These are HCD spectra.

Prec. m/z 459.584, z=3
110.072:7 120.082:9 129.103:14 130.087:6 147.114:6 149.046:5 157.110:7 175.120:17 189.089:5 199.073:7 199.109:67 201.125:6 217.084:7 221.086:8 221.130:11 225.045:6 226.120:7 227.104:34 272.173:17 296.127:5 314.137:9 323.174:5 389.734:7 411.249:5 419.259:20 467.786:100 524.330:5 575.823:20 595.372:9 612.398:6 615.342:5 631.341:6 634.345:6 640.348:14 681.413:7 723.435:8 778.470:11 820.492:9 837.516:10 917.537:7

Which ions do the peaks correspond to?
y1 +R: 175.120
y2 +P: 272.173
y5 +ALR: 612.398
y7 +PQ: 837.516
y7(2+): 419.259
y8(2+) +P: 467.786
y10(2+) +SE: 575.823
y11(2+) +E: 640.348
b2 +PE: 227.104
b3 +S: 314.137
y1-18: 157.110
y3-17: 411.249
y4-17: 524.330
y5-17: 595.372
y6-17: 723.435
y7-17: 820.492
y8-17: 917.537
y11-18(2+): 631.341
b3-18: 296.127
a2: 199.109
int ES-28: 189.089
int ES-18: 199.073
int ES: 217.084
int PQ: 226.120
int PPQ: 323.174

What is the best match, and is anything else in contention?
PESEPPQALRPR (almost certain)